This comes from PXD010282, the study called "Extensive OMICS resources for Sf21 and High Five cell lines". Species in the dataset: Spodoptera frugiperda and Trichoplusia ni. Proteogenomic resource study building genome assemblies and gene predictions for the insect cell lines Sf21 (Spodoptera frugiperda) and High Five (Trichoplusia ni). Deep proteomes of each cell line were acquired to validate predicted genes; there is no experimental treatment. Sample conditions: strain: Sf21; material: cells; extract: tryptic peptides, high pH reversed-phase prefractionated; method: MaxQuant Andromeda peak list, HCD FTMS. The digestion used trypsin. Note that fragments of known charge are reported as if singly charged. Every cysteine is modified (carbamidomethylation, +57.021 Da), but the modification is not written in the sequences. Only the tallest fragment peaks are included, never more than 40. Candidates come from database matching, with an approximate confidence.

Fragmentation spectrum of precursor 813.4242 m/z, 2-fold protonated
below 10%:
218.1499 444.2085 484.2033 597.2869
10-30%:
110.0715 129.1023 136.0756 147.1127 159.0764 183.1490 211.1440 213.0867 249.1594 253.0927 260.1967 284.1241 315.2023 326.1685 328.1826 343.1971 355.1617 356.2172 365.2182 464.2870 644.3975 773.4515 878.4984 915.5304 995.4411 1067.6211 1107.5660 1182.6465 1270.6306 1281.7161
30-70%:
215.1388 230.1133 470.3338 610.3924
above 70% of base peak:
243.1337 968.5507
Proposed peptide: IEIYNDSFSSPLLK
Certainty: 99%
Bond coverage: 8 of 13; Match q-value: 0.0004; Precursor neutral mass: 1624.834 Da
Peak labels:
129.1023	y1-H2O
136.0756	immonium Y
147.1127	y1
215.1388	a2
243.1337	b2
260.1967	y2
356.2172	b3
470.3338	y4
644.3975	y6
773.4515	y7-H2O
878.4984	y8
1107.5660	y10
1270.6306	y11